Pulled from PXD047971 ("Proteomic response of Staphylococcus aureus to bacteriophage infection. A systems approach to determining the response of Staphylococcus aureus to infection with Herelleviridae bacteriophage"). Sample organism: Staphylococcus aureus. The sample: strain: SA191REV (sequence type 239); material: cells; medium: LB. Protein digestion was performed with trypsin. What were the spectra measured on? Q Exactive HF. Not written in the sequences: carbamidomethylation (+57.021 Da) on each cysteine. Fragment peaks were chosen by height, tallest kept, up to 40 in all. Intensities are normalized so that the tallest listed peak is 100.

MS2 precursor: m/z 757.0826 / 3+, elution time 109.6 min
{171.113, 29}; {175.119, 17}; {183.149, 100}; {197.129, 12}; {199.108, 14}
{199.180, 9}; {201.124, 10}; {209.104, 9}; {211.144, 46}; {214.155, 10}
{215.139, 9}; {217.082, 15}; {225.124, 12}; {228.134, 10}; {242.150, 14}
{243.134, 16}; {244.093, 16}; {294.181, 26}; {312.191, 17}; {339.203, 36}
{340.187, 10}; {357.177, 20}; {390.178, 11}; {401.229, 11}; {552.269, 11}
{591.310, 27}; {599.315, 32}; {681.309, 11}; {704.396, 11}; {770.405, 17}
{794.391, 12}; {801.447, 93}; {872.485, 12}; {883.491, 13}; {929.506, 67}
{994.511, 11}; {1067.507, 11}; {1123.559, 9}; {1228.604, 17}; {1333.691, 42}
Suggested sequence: PIQIENIKPIESIIEEEFK (99%)
Modifications: none
Elemental formula: C104H169N23O33
Precursor mass error: +0.3 ppm
Backbone bonds with an ion: 9 of 18
Residues the ladder does not order: P1-I2, I4-K8, P9-I10, S12-I13, F18-K19
Assigned peaks:
- a2, 183.149
- b2, 211.144
- y2, 294.181
- b3, 339.203
- int PIE, 340.187
- int IEN, 357.177
- y4, 552.269
- y5, 681.309
- y6, 794.391
- y8, 994.511
- y9, 1123.559
- y11, 1333.691